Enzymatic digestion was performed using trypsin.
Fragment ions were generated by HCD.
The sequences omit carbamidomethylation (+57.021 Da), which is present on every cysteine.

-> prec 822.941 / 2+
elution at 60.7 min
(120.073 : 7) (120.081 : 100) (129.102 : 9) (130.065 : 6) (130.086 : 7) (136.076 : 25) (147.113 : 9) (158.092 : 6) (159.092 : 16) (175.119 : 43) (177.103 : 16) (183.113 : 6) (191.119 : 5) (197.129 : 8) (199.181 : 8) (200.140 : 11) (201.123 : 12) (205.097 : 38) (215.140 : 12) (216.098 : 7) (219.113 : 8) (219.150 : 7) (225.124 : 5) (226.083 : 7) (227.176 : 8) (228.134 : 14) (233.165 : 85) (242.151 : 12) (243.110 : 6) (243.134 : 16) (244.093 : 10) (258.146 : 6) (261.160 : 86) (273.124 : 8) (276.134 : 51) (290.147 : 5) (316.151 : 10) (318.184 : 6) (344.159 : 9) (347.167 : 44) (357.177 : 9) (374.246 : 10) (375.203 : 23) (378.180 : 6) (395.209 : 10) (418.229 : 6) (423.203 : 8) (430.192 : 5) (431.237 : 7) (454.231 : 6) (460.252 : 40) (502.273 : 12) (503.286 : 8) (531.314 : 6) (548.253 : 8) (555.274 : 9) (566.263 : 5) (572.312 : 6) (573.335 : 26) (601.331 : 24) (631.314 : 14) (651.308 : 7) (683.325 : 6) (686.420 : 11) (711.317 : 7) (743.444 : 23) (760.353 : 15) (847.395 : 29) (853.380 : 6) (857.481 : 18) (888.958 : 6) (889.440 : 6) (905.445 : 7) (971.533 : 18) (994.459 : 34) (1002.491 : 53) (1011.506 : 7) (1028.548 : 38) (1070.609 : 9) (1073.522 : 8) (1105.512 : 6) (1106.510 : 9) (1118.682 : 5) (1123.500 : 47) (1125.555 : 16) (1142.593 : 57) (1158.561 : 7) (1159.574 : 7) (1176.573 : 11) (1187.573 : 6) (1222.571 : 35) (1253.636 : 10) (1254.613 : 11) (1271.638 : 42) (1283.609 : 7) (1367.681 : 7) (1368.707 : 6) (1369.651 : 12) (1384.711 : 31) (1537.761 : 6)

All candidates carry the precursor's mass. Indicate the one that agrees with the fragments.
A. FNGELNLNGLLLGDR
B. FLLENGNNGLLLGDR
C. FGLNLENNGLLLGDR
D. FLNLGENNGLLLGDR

Answer B: FLLENGNNGLLLGDR. b and y ions matched: 8 for A, 16 for B, 11 for C and 12 for D.

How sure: 99%
Explained peaks:
120.081	immonium F
158.092	y1-17
175.119	y1
199.181	int LL-28
215.140	int LE-28
216.098	int EN-28
225.124	int LE-18
226.083	int EN-18
227.176	int LL
233.165	a2
243.134	int LE
244.093	int EN
261.160	b2
273.124	y2-17
290.147	y2
347.167	y3
357.177	int LEN
374.246	b3
460.252	y4
503.286	b4
573.335	y5
686.420	y6
743.444	y7
857.481	y8
971.533	y9
1028.548	y10
1125.555	y11-17
1142.593	y11
1253.636	y12-18
1254.613	y12-17
1271.638	y12
1367.681	y13-17
1384.711	y13
Likely co-fragmented peptide: GFAFVEFSEEAGAQR (2+), giving b2 205.097, b3 276.134, b4 423.203, y4 431.237, y5 502.273, y6 631.314, y8 847.395, y9 994.459, y10 1123.500, y11 1222.571